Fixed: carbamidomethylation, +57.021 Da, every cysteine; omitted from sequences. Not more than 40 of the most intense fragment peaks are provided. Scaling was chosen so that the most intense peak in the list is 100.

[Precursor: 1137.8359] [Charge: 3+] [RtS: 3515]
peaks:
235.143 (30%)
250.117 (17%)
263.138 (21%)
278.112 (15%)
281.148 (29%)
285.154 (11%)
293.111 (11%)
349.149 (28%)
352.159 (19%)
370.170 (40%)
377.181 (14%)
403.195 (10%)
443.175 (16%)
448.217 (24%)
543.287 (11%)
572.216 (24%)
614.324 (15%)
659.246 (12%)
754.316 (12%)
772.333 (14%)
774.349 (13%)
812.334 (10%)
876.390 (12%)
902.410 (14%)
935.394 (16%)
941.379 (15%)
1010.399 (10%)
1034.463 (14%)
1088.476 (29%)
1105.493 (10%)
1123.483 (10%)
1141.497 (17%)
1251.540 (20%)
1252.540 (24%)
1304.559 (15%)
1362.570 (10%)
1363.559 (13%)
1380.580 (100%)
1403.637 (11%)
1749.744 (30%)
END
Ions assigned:
281.148: y2
543.287: b6
614.324: b7
774.349: b8
902.410: b9
1088.476: b11
1251.540: b12
1380.580: b13
1749.744: b17
263.138: y2-H2O
1362.570: b13-H2O
1363.559: b13-NH3
250.117: internal NY-CO
278.112: internal NY
285.154: internal VAN
293.111: internal EY
349.149: internal ANY
370.170: internal PGSQ
377.181: internal NYV
443.175: internal PSEE
448.217: internal YVAN
572.216: internal PSEEE
659.246: internal PSEEES
1252.540: b12 isotope
ID: AKANSAACQGEYEPGSQPSEEESLYVANYVY - 0.90
Mods: only the fixed ones
Molecular formula: C147H215N37O55S
Calculated monoisotopic mass: 3410.4885 Da
Explained intensity: 70%
From protein: Fructose-bisphosphate aldolase (PTTT1_LOCUS32961, A0A8J9TRB0)
Residues: 276-306
Organism: Phaeodactylum tricornutum
Precursor neutral mass: 3410.486 Da

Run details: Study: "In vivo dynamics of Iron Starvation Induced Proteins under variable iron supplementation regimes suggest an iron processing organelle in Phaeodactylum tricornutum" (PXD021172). Sample species: Phaeodactylum tricornutum. The sample: material: cells. Protein cleavage by trypsin. Note that the instrument was Q Exactive Plus.